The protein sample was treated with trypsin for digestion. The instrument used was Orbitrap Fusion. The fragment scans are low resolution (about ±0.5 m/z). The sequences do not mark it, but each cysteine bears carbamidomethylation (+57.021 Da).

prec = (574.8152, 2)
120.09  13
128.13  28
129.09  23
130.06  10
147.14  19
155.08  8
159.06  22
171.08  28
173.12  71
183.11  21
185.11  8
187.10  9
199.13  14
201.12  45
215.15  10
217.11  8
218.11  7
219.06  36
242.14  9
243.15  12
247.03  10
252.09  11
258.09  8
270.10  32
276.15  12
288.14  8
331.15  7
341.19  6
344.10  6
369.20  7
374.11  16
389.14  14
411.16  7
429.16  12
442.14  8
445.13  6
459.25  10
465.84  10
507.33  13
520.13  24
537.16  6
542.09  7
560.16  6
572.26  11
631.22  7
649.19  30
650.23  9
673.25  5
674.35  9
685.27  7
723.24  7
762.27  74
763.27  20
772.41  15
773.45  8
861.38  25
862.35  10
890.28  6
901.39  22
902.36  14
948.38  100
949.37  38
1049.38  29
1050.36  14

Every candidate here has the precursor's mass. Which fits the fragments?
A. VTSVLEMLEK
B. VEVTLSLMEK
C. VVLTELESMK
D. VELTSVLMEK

The answer is A. Matched b and y fragment ions: 11 for A, 7 for B, 4 for C and 4 for D.

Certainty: 0.99
Peaks accounted for:
147.14: y1
173.12: a2
201.12: b2
258.09: y2-H2O
270.10: b3-H2O
276.15: y2
288.14: b3
369.20: b4-H2O
389.14: y3
520.13: y4
631.22: y5-H2O
649.19: y5
650.23: y5 iso1
762.27: y6
763.27: y6 iso1
861.38: y7
862.35: y7 iso1
948.38: y8
949.37: y8 iso1
1049.38: y9
1050.36: y9 iso1